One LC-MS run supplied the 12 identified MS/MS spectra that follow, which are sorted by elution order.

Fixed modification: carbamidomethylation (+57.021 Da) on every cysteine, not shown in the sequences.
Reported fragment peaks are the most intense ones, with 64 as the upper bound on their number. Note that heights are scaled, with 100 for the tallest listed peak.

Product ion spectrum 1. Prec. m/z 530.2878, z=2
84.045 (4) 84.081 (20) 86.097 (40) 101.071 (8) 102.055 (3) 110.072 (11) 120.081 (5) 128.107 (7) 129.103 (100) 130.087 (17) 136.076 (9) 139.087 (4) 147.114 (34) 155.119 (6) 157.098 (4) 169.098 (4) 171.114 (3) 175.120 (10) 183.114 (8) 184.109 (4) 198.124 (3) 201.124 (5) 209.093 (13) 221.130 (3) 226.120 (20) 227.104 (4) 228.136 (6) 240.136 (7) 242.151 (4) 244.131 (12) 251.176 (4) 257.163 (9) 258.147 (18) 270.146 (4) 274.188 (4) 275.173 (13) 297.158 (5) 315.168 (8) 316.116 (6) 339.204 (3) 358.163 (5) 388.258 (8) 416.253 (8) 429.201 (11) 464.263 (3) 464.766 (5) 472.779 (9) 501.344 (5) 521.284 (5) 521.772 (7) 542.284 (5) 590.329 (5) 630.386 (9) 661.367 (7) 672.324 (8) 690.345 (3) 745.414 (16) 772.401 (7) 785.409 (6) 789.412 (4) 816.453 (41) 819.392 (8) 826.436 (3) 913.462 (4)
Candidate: DKADELIQK
Chance of being right: 0.99
Assigned peaks: 147.114 y1 | 275.173 y2 | 388.258 y3 | 501.344 y4 | 251.176 y4^2+ | 630.386 y5 | 745.414 y6 | 816.453 y7 | 472.779 y8^2+ | 244.131 b2 | 315.168 b3 | 672.324 b6 | 785.409 b7 | 913.462 b8 | 129.103 y1-H2O | 130.087 y1-NH3 | 257.163 y2-H2O | 258.147 y2-NH3 | 464.263 y8-NH3^2+ | 226.120 b2-H2O | 227.104 b2-NH3 | 297.158 b3-H2O | 521.284 parent-H2O^2+ | 242.151 internal IQ | 316.116 internal ADE | 358.163 internal DEL | 429.201 internal ADEL | 84.045 E-H2O immonium | 84.081 K-NH3 immonium | 86.097 L/I immonium | 101.071 Q immonium | 102.055 E immonium

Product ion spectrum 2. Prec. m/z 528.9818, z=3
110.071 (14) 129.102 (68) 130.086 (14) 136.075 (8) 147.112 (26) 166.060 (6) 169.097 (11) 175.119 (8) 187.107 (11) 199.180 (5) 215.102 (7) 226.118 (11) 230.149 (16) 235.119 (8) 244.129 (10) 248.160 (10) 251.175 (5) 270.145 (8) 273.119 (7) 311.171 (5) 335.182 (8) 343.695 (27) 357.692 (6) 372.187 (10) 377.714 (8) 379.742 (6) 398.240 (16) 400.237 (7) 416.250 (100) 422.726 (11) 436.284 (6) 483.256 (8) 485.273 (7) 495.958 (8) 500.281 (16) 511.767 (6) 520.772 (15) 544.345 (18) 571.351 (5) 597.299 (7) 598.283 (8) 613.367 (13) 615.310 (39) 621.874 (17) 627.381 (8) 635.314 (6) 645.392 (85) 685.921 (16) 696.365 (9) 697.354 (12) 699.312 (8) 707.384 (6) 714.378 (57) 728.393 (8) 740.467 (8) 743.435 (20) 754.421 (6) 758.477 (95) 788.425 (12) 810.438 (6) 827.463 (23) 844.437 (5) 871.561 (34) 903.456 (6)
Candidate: VDKTGNVLITKPATK
Chance of being right: 0.99
Assigned peaks: 147.112 y1 | 248.160 y2 | 416.250 y4 | 544.345 y5 | 645.392 y6 | 758.477 y7 | 379.742 y7^2+ | 871.561 y8 | 436.284 y8^2+ | 571.351 y11^2+ | 621.874 y12^2+ | 685.921 y13^2+ | 743.435 y14^2+ | 495.958 y14^3+ | 215.102 b2 | 615.310 b6 | 714.378 b7 | 357.692 b7^2+ | 827.463 b8 | 129.102 y1-H2O | 130.086 y1-NH3 | 230.149 y2-H2O | 398.240 y4-H2O | 627.381 y6-H2O | 740.467 y7-H2O | 613.367 y12-NH3^2+ | 483.256 b5-H2O | 597.299 b6-H2O | 598.283 b6-NH3 | 696.365 b7-H2O | 697.354 b7-NH3 | 810.438 b8-NH3 | 187.107 a2 | 169.097 internal PA | 244.129 internal DK | 270.145 internal PAT | 273.119 internal TGN | 372.187 internal TGNV

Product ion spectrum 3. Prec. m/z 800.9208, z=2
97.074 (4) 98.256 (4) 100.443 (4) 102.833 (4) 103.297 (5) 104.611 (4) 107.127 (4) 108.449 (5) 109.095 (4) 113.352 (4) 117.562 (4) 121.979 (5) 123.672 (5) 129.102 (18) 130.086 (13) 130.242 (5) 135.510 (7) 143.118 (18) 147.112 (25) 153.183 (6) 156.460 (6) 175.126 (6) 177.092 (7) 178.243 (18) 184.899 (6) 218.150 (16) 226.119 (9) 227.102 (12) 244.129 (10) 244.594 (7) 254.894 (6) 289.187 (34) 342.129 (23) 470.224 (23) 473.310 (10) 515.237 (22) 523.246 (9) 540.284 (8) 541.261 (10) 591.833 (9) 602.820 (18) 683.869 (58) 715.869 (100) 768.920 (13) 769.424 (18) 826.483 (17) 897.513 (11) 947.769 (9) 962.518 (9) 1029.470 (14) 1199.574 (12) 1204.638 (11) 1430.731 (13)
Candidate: GIPEDKAM[+15.9949]QAAAIAAK
Chance of being right: 0.90
Assigned peaks: 147.112 y1 | 218.150 y2 | 289.187 y3 | 473.310 y5 | 1204.638 y12 | 602.820 y12^2+ | 1430.731 y14 | 715.869 y14^2+ | 1199.574 b12 | 129.102 y1-H2O | 130.086 y1-NH3 | 826.483 y9-CH4SO | 897.513 y10-CH4SO | 683.869 y14-CH4SO^2+ | 143.118 a2 | 768.920 parent-CH4SO^2+ | 342.129 internal PED | 470.224 internal PEDK | 541.261 internal PEDKA | 769.424 parent-CH4SO^2+ iso1

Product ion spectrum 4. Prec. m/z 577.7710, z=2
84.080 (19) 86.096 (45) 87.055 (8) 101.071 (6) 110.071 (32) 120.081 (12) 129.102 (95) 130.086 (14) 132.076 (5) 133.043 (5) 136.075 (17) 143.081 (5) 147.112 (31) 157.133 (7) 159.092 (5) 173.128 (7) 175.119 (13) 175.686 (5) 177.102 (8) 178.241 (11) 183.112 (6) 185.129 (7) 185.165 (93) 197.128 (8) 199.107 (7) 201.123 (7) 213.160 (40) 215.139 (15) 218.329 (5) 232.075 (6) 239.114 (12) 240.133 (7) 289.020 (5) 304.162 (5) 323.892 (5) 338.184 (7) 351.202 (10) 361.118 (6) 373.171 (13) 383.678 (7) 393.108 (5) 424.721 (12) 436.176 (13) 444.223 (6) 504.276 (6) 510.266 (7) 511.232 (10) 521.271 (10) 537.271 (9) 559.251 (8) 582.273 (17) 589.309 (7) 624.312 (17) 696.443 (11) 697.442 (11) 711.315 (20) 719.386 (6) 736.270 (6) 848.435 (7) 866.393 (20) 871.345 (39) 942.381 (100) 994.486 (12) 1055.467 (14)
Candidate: VLACEACGFK
Chance of being right: 0.99
Assigned peaks: 147.112 y1 | 351.202 y3 | 511.232 y4 | 582.273 y5 | 711.315 y6 | 871.345 y7 | 436.176 y7^2+ | 942.381 y8 | 1055.467 y9 | 213.160 b2 | 444.223 b4 | 129.102 y1-H2O | 130.086 y1-NH3 | 185.165 a2 | 157.133 internal LA-CO | 185.129 internal LA | 232.075 internal AC | 361.118 internal ACE | 84.080 K-NH3 immonium | 86.096 L/I immonium | 120.081 F immonium | 133.043 C(cam) immonium

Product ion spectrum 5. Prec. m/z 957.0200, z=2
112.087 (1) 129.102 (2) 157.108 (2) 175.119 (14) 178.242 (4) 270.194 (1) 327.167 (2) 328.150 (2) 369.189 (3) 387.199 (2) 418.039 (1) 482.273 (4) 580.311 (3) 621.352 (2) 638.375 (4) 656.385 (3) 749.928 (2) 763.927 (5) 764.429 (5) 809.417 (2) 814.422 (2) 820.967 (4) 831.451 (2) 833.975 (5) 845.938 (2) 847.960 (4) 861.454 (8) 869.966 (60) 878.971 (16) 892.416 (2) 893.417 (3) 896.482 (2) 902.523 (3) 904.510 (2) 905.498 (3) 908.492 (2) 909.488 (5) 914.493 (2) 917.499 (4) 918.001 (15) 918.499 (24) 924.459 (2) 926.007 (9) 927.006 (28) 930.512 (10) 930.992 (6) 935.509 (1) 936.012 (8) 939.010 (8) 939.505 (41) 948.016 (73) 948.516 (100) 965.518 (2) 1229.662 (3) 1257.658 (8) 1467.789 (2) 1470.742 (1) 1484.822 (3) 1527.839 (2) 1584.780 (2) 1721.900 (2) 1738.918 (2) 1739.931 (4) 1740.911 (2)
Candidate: RIGGATFQVPTEIRPDR
Chance of being right: 0.90
Assigned peaks: 175.119 y1 | 387.199 y3 | 656.385 y5 | 878.971 y16^2+ | 270.194 b2 | 831.451 b8 | 930.512 b9 | 1257.658 b12 | 763.927 b14^2+ | 1738.918 b16 | 869.966 b16^2+ | 157.108 y1-H2O | 369.189 y3-H2O | 638.375 y5-H2O | 965.518 y8-H2O | 814.422 b8-NH3 | 1721.900 b16-NH3 | 861.454 b16-NH3^2+ | 902.523 a9 | 1229.662 a12 | 948.016 parent-H2O^2+ | 948.516 parent-NH3^2+ | 328.150 internal PTE | 482.273 internal IRPD | 112.087 R-NH3 immonium | 764.429 b14^2+ iso1 | 1739.931 b16 iso1

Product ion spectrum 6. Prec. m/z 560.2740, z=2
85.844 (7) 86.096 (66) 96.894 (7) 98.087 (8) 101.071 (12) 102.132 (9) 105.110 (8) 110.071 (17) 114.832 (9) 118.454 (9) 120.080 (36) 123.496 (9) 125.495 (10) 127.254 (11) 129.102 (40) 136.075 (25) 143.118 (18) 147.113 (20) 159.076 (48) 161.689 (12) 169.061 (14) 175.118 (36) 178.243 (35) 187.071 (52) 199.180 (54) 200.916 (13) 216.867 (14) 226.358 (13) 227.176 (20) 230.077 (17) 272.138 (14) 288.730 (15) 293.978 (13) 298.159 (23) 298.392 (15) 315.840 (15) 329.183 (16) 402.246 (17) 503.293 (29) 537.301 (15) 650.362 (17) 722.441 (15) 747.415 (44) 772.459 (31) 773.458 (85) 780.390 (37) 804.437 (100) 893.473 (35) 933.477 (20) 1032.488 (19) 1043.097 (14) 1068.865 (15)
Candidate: DAEGPFTINR
Chance of being right: 0.99
Assigned peaks: 175.118 y1 | 402.246 y3 | 503.293 y4 | 650.362 y5 | 747.415 y6 | 804.437 y7 | 933.477 y8 | 187.071 b2 | 272.138 y2-NH3 | 169.061 b2-H2O | 159.076 a2 | 329.183 internal TIN | 86.096 L/I immonium | 120.080 F immonium

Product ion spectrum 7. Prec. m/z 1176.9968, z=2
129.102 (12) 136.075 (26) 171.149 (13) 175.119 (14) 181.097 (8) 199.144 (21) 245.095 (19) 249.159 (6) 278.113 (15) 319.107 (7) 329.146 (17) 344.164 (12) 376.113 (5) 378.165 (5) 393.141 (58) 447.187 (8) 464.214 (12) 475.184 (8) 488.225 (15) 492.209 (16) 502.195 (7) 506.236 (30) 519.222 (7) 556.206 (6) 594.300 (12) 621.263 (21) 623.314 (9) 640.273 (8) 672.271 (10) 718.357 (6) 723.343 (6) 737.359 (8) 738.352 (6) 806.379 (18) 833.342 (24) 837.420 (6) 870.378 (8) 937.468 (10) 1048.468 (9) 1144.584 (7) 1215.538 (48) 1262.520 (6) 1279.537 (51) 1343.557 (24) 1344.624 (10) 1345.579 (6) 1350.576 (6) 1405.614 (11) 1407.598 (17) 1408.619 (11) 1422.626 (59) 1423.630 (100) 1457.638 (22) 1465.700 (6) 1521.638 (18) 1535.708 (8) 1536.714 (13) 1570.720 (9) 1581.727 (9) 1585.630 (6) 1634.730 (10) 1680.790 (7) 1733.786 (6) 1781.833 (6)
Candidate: YNDVYINGAPM[+15.9949]NDM[+15.9949]ESGQFR
Chance of being right: 0.90
Assigned peaks: 175.119 y1 | 594.300 y5 | 723.343 y6 | 870.378 y7 | 672.271 y11^2+ | 1585.630 y14 | 278.113 b2 | 393.141 b3 | 492.209 b4 | 806.379 y7-CH4SO | 1279.537 y11-CH4SO | 640.273 y11-CH4SO^2+ | 1407.598 y13-CH4SO | 1521.638 y14-CH4SO | 1634.730 y15-CH4SO | 376.113 b3-NH3 | 475.184 b4-NH3 | 1350.576 b12-H2O | 464.214 a4 | 329.146 internal NDV | 378.165 internal DVY | 136.075 Y immonium

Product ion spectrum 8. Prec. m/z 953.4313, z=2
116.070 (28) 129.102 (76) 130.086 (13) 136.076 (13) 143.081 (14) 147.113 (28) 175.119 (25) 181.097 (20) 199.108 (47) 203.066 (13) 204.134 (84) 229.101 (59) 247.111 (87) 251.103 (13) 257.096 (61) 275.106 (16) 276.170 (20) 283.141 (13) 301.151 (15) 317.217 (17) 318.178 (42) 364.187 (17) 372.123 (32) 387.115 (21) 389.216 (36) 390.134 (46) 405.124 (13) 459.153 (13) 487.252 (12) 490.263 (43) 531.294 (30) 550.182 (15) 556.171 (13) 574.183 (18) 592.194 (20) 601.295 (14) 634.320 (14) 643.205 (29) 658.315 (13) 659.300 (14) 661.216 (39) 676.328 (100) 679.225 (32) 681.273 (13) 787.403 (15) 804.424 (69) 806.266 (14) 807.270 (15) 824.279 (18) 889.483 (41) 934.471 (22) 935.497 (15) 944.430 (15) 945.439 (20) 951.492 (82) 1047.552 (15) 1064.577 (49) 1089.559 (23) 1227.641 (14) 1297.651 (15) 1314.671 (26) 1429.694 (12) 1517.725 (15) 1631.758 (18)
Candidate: TMDDESYLFKGETANGK
Chance of being right: 0.98
Assigned peaks: 147.113 y1 | 204.134 y2 | 318.178 y3 | 389.216 y4 | 490.263 y5 | 676.328 y7 | 804.424 y8 | 951.492 y9 | 1064.577 y10 | 1227.641 y11 | 1314.671 y12 | 592.194 b5 | 679.225 b6 | 129.102 y1-H2O | 130.086 y1-NH3 | 301.151 y3-NH3 | 601.295 y6-H2O | 658.315 y7-H2O | 659.300 y7-NH3 | 787.403 y8-NH3 | 934.471 y9-NH3 | 1047.552 y10-NH3 | 1297.651 y12-NH3 | 574.183 b5-H2O | 661.216 b6-H2O | 824.279 b7-H2O | 944.430 parent-H2O^2+ | 251.103 internal SY | 276.170 internal FK | 364.187 internal SYL | 136.076 Y immonium

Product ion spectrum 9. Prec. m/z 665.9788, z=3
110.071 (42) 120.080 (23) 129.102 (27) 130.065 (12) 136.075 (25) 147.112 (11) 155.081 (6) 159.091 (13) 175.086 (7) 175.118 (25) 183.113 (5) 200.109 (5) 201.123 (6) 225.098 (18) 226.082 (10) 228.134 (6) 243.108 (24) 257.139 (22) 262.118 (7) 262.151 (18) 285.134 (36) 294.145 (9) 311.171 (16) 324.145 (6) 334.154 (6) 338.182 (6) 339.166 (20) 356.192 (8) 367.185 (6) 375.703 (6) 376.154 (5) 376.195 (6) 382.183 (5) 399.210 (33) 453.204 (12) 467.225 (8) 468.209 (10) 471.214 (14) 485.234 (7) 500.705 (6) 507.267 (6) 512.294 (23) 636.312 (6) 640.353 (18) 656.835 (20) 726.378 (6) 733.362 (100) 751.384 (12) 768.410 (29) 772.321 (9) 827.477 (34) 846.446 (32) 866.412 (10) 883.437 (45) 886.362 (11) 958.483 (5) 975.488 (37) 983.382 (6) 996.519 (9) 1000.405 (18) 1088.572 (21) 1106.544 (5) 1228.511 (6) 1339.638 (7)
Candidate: HFWWDNNLDQQIHSR
Chance of being right: 0.99
Assigned peaks: 175.118 y1 | 262.151 y2 | 399.210 y3 | 200.109 y3^2+ | 512.294 y4 | 640.353 y5 | 768.410 y6 | 883.437 y7 | 996.519 y8 | 1339.638 y11 | 285.134 b2 | 471.214 b3 | 772.321 b5 | 886.362 b6 | 1000.405 b7 | 500.705 b7^2+ | 1228.511 b9 | 382.183 y3-NH3 | 751.384 y6-NH3 | 375.703 y6-H2O^2+ | 376.195 y6-NH3^2+ | 866.412 y7-NH3 | 453.204 b3-H2O | 983.382 b7-NH3 | 257.139 a2 | 225.098 internal HS | 228.134 internal NL | 334.154 internal FW | 338.182 internal IHS | 110.071 H immonium | 120.080 F immonium | 159.091 W immonium
Likely co-fragmented peptide: QNIELPENAFR, 2+, precursor 665.84. Ions: 243.108 b2 | 356.192 b3 | 485.234 b4 | 507.267 y4 | 636.312 y5 | 733.362 y6 | 846.446 y7 | 975.488 y8 | 1088.572 y9

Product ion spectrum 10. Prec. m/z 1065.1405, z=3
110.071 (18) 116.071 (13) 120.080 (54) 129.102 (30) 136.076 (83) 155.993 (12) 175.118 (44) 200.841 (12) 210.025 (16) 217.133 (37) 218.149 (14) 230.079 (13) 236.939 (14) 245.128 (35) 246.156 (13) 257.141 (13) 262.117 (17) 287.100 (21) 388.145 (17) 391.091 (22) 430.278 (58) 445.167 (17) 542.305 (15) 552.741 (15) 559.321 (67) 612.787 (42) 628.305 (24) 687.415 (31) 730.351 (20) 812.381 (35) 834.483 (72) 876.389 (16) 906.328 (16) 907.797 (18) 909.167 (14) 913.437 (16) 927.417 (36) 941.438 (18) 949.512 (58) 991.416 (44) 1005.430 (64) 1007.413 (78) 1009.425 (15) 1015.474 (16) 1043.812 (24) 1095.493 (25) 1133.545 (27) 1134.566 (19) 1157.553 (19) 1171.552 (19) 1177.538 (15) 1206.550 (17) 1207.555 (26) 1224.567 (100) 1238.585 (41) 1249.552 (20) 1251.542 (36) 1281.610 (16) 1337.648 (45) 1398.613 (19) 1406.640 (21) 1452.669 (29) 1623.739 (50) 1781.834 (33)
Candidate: IDRNETMDPFYGTSNDICDDFKEALAR
Chance of being right: 0.90
Assigned peaks: 175.118 y1 | 246.156 y2 | 430.278 y4 | 559.321 y5 | 687.415 y6 | 834.483 y7 | 949.512 y8 | 1224.567 y10 | 612.787 y10^2+ | 1337.648 y11 | 1452.669 y12 | 628.305 b5 | 1206.550 y10-H2O | 217.133 internal PF-CO | 230.079 internal ND | 245.128 internal PF | 391.091 internal CDD | 120.080 F immonium | 136.076 Y immonium

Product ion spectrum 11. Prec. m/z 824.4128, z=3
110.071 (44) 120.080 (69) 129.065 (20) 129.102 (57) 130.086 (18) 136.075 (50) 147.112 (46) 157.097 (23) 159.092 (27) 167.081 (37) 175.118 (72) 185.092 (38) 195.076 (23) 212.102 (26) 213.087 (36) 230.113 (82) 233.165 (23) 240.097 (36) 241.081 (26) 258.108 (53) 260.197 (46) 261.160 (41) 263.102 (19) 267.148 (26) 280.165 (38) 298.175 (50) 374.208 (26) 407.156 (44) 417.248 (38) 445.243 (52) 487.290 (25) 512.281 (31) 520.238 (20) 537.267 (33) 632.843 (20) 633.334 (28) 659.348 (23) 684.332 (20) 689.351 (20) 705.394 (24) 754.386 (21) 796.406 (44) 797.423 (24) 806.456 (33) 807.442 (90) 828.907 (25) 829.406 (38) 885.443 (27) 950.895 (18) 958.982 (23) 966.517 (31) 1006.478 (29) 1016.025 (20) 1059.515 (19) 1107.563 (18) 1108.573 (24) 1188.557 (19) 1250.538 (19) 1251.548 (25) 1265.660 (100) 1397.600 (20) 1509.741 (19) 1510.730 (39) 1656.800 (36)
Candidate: QEPSLFIFDEPTTGLHFHDIK
Chance of being right: 0.99
Assigned peaks: 147.112 y1 | 260.197 y2 | 512.281 y4 | 659.348 y5 | 796.406 y6 | 966.517 y8 | 1265.660 y11 | 633.334 y11^2+ | 1509.741 y13 | 1656.800 y14 | 828.907 y14^2+ | 885.443 y15^2+ | 958.982 y16^2+ | 1107.563 y19^2+ | 258.108 b2 | 129.102 y1-H2O | 130.086 y1-NH3 | 240.097 b2-H2O | 241.081 b2-NH3 | 537.267 b5-H2O | 684.332 b6-H2O | 797.423 b7-H2O | 1059.515 b9-H2O | 1188.557 b10-H2O | 230.113 a2 | 157.097 internal PS-CO | 167.081 internal PS-H2O | 185.092 internal PS | 233.165 internal LF-CO | 261.160 internal LF | 263.102 internal FD | 280.165 internal PSL-H2O | 298.175 internal PSL | 445.243 internal PSLF | 705.394 internal PSLFIF | 110.071 H immonium | 120.080 F immonium | 829.406 y14^2+ iso1

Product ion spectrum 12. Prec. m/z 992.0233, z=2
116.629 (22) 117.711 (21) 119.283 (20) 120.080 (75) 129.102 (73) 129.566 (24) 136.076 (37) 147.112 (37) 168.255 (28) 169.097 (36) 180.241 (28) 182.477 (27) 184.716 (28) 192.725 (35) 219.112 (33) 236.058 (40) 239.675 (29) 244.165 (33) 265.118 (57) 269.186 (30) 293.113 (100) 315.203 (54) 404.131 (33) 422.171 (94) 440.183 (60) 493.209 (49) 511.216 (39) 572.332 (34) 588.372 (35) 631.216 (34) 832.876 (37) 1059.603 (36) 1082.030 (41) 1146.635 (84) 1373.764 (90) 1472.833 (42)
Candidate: EYFAVNLSTLQELAEKK
Chance of being right: 0.99
Assigned peaks: 147.112 y1 | 588.372 y5 | 1059.603 y9 | 1146.635 y10 | 1373.764 y12 | 1472.833 y13 | 293.113 b2 | 440.183 b3 | 511.216 b4 | 129.102 y1-H2O | 422.171 b3-H2O | 493.209 b4-H2O | 265.118 a2 | 219.112 internal FA | 120.080 F immonium | 136.076 Y immonium

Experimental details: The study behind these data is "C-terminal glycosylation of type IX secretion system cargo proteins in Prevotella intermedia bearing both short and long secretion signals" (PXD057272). Taxon: Prevotella intermedia ATCC 25611 = DSM 20706. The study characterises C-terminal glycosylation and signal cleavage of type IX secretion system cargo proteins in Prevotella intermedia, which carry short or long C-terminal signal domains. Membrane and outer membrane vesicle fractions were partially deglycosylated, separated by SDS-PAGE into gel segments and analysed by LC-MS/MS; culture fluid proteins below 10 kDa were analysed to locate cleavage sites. Sample details: strain: ATCC 25611; medium: brain-heart infusion and tryptic soy broth with hemin, vitamin K and cysteine; time: 24 h growth. Proteins were digested with trypsin. These spectra were measured on Orbitrap Fusion Lumos.